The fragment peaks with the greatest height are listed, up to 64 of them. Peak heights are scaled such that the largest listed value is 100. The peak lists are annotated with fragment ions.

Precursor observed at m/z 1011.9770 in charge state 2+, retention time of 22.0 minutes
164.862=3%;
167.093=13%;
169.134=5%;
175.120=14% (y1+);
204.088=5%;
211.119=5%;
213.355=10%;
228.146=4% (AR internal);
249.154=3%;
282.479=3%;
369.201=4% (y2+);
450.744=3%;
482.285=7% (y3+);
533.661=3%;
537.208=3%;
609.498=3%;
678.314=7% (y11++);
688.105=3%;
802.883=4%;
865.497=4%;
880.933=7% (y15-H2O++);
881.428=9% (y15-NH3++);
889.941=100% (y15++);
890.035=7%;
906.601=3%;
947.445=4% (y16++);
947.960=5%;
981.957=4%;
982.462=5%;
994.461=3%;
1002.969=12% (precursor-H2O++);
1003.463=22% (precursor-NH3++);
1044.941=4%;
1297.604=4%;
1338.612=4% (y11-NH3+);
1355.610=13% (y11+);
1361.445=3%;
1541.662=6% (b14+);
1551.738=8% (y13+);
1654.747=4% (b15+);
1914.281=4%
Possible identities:
1) EDARPVPQGSC(cam)QSELH(cam)R 0.40
2) anything else 0.60
Measured neutral mass: 2021.939 Da

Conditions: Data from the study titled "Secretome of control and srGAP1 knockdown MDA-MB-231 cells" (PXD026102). Sample species: Homo sapiens. The sample: strain: MDA-MB-231; material: conditioned medium (secretome); health: breast cancer; time: 48 h conditioning. Digestion protease: trypsin. The mass spectrometer used for acquisition was Q Exactive HF.